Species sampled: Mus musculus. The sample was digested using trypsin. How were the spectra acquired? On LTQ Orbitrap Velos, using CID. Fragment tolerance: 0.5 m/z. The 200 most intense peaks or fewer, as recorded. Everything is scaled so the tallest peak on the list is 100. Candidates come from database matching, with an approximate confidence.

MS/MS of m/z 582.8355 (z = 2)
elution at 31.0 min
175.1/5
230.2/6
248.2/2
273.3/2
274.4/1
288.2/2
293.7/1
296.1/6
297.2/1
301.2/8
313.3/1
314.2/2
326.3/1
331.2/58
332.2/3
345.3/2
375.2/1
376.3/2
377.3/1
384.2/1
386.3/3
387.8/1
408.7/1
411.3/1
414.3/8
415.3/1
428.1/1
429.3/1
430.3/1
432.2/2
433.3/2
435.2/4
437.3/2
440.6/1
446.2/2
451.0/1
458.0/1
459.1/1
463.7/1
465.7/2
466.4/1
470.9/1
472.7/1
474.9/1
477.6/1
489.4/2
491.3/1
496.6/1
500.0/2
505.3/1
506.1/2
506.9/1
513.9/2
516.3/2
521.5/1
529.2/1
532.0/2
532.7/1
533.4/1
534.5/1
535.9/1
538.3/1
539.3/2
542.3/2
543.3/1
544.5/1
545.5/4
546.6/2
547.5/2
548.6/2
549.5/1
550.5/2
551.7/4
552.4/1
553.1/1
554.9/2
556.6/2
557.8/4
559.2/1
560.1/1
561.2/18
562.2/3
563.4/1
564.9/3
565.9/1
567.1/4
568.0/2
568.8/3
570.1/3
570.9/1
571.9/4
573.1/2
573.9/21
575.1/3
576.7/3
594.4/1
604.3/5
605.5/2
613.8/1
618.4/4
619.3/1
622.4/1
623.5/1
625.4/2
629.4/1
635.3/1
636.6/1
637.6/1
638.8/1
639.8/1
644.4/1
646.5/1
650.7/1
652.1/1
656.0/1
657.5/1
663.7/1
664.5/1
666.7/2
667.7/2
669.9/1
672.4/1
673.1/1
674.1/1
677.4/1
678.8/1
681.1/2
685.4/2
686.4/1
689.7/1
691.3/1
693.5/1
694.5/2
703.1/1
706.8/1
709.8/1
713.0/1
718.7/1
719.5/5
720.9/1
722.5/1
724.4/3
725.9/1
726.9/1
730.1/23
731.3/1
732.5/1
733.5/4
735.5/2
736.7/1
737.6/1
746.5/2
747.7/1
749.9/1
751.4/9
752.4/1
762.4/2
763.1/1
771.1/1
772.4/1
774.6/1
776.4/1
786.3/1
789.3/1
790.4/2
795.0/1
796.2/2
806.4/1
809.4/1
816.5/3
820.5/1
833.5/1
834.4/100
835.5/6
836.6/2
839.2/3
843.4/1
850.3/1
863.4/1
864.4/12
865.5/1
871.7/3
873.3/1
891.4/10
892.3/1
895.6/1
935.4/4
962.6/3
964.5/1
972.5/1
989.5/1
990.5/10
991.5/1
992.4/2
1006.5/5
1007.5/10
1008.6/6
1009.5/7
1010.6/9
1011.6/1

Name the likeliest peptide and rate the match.
[TMT6plex]-ALFGTDGVR
Reliability: 99%
Close rivals: -

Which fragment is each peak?
y1 175.1; a1 273.3; b1 301.2; y3-NH3 314.2; y3 331.2; a2 386.3; b2 414.3; b2 isotope 415.3; y4 446.2; b3 561.2; b3 isotope 562.2; precursor-H2O 2+ 573.9; y6 604.3; b4 618.4; b4 isotope 619.3; b5 719.5; y7 751.4; y7 isotope 752.4; b6-H2O 816.5; b6 834.4; b6 isotope 835.5; y8 864.4; y8 isotope 865.5; b7 891.4; b7 isotope 892.3; a8 962.6; b8 990.5; b8 isotope 991.5

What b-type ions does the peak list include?
b1, b2, b3, b4, b5, b6, b7 and b8.

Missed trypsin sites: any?
No site was missed.

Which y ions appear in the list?
y1, y3, y4, y6, y7 and y8.

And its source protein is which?
Nucleoside diphosphate kinase homolog 7 (Nme7, Q9QXL8), residues 213 to 221.